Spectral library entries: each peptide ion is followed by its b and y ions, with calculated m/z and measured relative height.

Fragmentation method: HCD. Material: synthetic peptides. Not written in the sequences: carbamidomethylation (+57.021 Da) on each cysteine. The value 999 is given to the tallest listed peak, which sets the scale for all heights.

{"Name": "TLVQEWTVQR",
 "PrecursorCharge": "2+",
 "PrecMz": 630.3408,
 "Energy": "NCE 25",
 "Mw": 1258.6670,
 "peaks": [[175.119, 104, "y1"], [215.139, 927, "b2"], [303.178, 158, "y2"], [314.207, 340, "b3"], [402.246, 150, "y3"], [442.266, 135, "b4"], [473.741, 186, "y7²⁺"], [503.294, 332, "y4"], [523.275, 665, "y8²⁺"], [571.309, 213, "b5"], [579.817, 33, "y9²⁺"], [689.373, 551, "y5"], [757.388, 56, "b6"], [818.416, 751, "y6"], [858.436, 39, "b7"], [946.474, 999, "y7"], [957.504, 13, "b8"], [1045.542, 674, "y8"], [1085.563, 10, "b9"]]}

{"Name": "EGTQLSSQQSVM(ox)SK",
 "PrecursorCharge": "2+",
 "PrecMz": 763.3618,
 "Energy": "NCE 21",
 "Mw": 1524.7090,
 "peaks": [[147.113, 61, "y1"], [187.071, 11, "b2"], [234.145, 239, "y2"], [288.119, 26, "b3"], [381.180, 411, "y3"], [416.178, 146, "b4"], [480.249, 123, "y4"], [529.262, 336, "b5"], [555.777, 20, "y10²⁺"], [567.281, 313, "y5"], [616.294, 105, "b6"], [619.806, 158, "y11²⁺"], [670.330, 121, "y12²⁺"], [695.339, 230, "y6"], [698.840, 22, "y13²⁺"], [703.326, 36, "b7"], [823.398, 168, "y7"], [831.384, 53, "b8"], [910.430, 417, "y8"], [959.443, 80, "b9"], [997.462, 999, "y9"], [1046.475, 30, "b10"], [1110.546, 322, "y10"], [1145.543, 58, "b11"], [1238.604, 22, "y11"], [1292.579, 59, "b12"], [1379.611, 17, "b13"]]}

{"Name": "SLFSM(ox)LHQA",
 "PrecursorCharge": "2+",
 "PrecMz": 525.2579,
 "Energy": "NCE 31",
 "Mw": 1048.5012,
 "peaks": [[201.123, 629, "b2"], [218.114, 50, "y2"], [355.172, 426, "y3"], [425.200, 193, "y7²⁺"], [468.257, 116, "y4"], [615.292, 217, "y5"], [702.324, 880, "y6"], [849.392, 999, "y7"]]}

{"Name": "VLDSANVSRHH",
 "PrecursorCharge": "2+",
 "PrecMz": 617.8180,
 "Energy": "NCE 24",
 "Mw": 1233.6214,
 "peaks": [[156.077, 999, "y1"], [213.160, 259, "b2"], [293.136, 134, "y2"], [328.187, 150, "b3"], [375.194, 18, "y6²⁺"], [410.712, 48, "y7²⁺"], [415.219, 47, "b4"], [449.237, 75, "y3"], [454.228, 705, "y8²⁺"], [486.256, 63, "b5"], [511.742, 669, "y9²⁺"], [536.269, 430, "y4"], [540.283, 131, "b10²⁺"], [568.284, 399, "y10²⁺"], [600.299, 143, "b6"], [635.337, 186, "y5"], [699.367, 112, "b7"], [749.380, 353, "y6"], [820.417, 147, "y7"], [907.449, 162, "y8"], [942.500, 168, "b9"], [1022.476, 421, "y9"], [1079.559, 754, "b10"], [1135.560, 16, "y10"]]}

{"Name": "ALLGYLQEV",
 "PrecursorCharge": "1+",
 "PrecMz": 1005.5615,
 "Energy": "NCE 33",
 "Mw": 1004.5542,
 "peaks": [[118.086, 248, "y1"], [185.128, 469, "b2"], [298.213, 272, "b3"], [355.234, 720, "b4"], [375.187, 244, "y3"], [518.297, 999, "b5"], [631.381, 181, "b6"], [759.440, 52, "b7"], [821.440, 37, "y7"], [888.483, 55, "b8"]]}

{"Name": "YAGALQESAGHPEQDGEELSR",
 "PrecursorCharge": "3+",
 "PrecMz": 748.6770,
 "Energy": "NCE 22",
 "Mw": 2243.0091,
 "peaks": [[175.119, 14, "y1"], [235.108, 514, "b2"], [262.151, 22, "y2"], [292.129, 274, "b3"], [363.166, 407, "b4"], [375.235, 21, "y3"], [476.250, 251, "b5"], [504.278, 23, "y4"], [543.254, 33, "b11²⁺"], [580.265, 188, "y10²⁺"], [604.309, 89, "b6"], [648.794, 60, "y11²⁺"], [656.302, 33, "b13²⁺"], [677.305, 135, "y12²⁺"], [690.342, 84, "y6"], [712.824, 115, "y13²⁺"], [720.331, 17, "b14²⁺"], [733.352, 84, "b7"], [756.340, 501, "y14²⁺"], [777.845, 33, "b15²⁺"], [805.369, 36, "y7"], [820.384, 19, "b8"], [820.861, 544, "y15²⁺"], [884.890, 811, "y16²⁺"], [891.421, 22, "b9"], [933.427, 18, "y8"], [941.432, 680, "y17²⁺"], [976.951, 119, "y18²⁺"], [1005.462, 999, "y19²⁺"], [1040.980, 145, "y20²⁺"], [1085.501, 44, "b11"], [1159.523, 107, "y10"], [1296.582, 27, "y11"]]}

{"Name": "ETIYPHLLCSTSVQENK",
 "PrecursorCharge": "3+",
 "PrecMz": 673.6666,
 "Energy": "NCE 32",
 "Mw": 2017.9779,
 "peaks": [[147.113, 178, "y1"], [231.098, 168, "b2"], [261.156, 308, "y2"], [309.166, 38, "y5²⁺"], [390.198, 180, "y3"], [518.257, 361, "y4"], [617.325, 300, "y5"], [704.357, 627, "y6"], [708.351, 712, "y12²⁺"], [756.877, 999, "y13²⁺"], [805.405, 233, "y7"], [838.409, 368, "y14²⁺"], [892.437, 506, "y8"], [894.951, 68, "y15²⁺"], [1052.468, 388, "y9"], [1165.552, 429, "y10"], [1278.636, 383, "y11"], [1415.695, 111, "y12"]]}

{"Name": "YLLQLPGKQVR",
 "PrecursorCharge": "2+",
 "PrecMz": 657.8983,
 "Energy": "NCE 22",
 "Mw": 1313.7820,
 "peaks": [[175.119, 52, "y1"], [274.187, 7, "y2"], [277.155, 223, "b2"], [390.239, 102, "b3"], [402.246, 36, "y3"], [463.283, 103, "y8²⁺"], [518.297, 202, "b4"], [519.825, 435, "y9²⁺"], [576.367, 73, "y10²⁺"], [587.362, 27, "y5"], [631.381, 264, "b5"], [684.415, 999, "y6"], [797.499, 248, "y7"], [925.558, 160, "y8"], [1038.642, 106, "y9"], [1140.678, 11, "b10"]]}

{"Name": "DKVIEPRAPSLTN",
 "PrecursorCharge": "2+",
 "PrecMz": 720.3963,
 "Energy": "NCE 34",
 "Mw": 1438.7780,
 "peaks": [[133.061, 289, "y1"], [234.108, 325, "y2"], [244.129, 999, "b2"], [343.198, 986, "b3"], [347.193, 15, "y3"], [428.238, 6, "y8²⁺"], [434.225, 3, "y4"], [456.282, 169, "b4"], [503.788, 5, "b9²⁺"], [531.277, 75, "y5"], [547.304, 34, "b10²⁺"], [549.301, 9, "y10²⁺"], [585.324, 99, "b5"], [602.314, 28, "y6"], [603.846, 30, "b11²⁺"], [654.370, 54, "b12²⁺"], [662.883, 29, "y12²⁺"], [758.416, 25, "y7"], [855.468, 999, "y8"], [909.515, 26, "b8"], [984.511, 311, "y9"], [1093.600, 26, "b10"], [1097.595, 598, "y10"], [1196.663, 256, "y11"], [1206.684, 65, "b11"], [1307.732, 10, "b12"]]}

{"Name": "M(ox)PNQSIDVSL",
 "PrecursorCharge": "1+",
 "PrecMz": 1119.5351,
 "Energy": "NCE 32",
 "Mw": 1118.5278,
 "peaks": [[219.134, 146, "y2"], [245.095, 637, "b2"], [359.138, 511, "b3"], [487.197, 999, "b4"], [574.229, 828, "b5"], [687.313, 338, "b6"], [761.404, 117, "y7"], [802.340, 980, "b7"], [901.408, 337, "b8"], [972.500, 149, "y9"], [988.440, 120, "b9"]]}

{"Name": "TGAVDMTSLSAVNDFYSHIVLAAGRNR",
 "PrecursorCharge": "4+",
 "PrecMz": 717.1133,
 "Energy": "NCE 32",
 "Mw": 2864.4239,
 "peaks": [[159.076, 503, "b2"], [175.119, 148, "y1"], [230.114, 752, "b3"], [329.182, 110, "b4"], [444.209, 155, "b5"], [501.944, 41, "y13³⁺"], [540.286, 67, "y14³⁺"], [553.831, 46, "y10²⁺"], [575.249, 41, "b6"], [578.301, 70, "y15³⁺"], [597.347, 156, "y11²⁺"], [611.324, 151, "y16³⁺"], [664.013, 50, "y18³⁺"], [678.878, 306, "y12²⁺"], [752.413, 460, "y13²⁺"], [809.926, 278, "y14²⁺"], [866.948, 999, "y15²⁺"], [879.446, 64, "y24³⁺"], [916.482, 519, "y16²⁺"], [952.000, 378, "y17²⁺"], [995.516, 786, "y18²⁺"], [1052.058, 176, "y19²⁺"], [1095.574, 160, "y20²⁺"]]}

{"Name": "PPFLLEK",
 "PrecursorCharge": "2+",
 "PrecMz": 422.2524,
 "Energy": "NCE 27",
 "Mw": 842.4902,
 "peaks": [[147.113, 233, "y1"], [195.113, 38, "b2"], [276.155, 67, "y2"], [342.181, 52, "b3"], [373.726, 663, "y6²⁺"], [389.239, 92, "y3"], [455.265, 161, "b4"], [502.324, 120, "y4"], [568.349, 169, "b5"], [649.392, 191, "y5"], [697.392, 226, "b6"], [746.445, 999, "y6"]]}

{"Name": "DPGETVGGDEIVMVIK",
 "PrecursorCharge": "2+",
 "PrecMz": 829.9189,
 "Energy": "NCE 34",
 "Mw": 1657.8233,
 "peaks": [[147.113, 539, "y1"], [213.087, 999, "b2"], [260.197, 486, "y2"], [270.108, 957, "b3"], [359.265, 202, "y3"], [399.151, 431, "b4"], [490.306, 339, "y4"], [500.199, 218, "b5"], [589.374, 174, "y5"], [599.267, 84, "b6"], [656.289, 28, "b7"], [702.458, 31, "y6"], [713.310, 38, "b8"], [828.337, 16, "b9"], [831.501, 18, "y7"]]}

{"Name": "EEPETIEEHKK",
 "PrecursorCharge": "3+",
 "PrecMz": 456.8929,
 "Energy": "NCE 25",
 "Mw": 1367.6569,
 "peaks": [[147.113, 24, "y1"], [259.092, 87, "b2"], [275.208, 14, "y2"], [335.680, 12, "y5²⁺"], [392.222, 26, "y6²⁺"], [412.267, 13, "y3"], [442.745, 81, "y7²⁺"], [507.267, 58, "y8²⁺"], [541.309, 13, "y4"], [555.793, 999, "y9²⁺"], [670.352, 28, "y5"], [783.436, 17, "y6"], [884.484, 50, "y7"], [1013.526, 7, "y8"]]}